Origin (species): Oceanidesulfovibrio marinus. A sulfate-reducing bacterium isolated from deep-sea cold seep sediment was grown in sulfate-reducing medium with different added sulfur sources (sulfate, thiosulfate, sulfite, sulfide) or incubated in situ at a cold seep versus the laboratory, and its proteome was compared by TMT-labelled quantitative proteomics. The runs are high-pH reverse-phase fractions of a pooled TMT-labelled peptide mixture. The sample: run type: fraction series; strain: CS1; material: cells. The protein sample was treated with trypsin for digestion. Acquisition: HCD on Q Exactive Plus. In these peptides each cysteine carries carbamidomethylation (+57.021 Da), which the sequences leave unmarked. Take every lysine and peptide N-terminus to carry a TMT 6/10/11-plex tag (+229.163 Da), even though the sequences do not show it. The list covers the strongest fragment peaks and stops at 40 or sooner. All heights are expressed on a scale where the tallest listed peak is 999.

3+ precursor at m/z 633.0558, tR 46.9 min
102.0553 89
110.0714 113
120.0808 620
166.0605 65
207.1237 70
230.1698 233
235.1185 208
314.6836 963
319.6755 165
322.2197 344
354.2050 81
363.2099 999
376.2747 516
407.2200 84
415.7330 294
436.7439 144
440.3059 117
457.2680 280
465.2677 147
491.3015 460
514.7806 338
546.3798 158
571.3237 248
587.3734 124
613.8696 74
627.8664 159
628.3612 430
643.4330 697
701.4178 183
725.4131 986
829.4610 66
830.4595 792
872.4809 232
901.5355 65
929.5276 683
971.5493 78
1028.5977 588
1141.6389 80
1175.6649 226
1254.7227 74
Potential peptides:
- RLDAIN[Deamidated]DLIPGLK 90%
Mods: deamidation on N6
Monoisotopic mass: 1896.1450 Da
Protein: Dabb family protein (DQK91_08860, A0A6P1ZHN5)
Taxon: Oceanidesulfovibrio marinus
Measured neutral mass: 1896.146 Da
Residues the ladder does not order: R1-N6, G11-L12
Fragment matches: 376.2747 y1+ +K, 546.3798 y3+ +GL, 643.4330 y4+ +P, 322.2197 y4++, 457.2680 b6++, 514.7806 b7++ +D, 1141.6389 b8+ +L, 571.3237 b8++, 1254.7227 b9+ +I, 627.8664 b9++, 230.1698 whole tag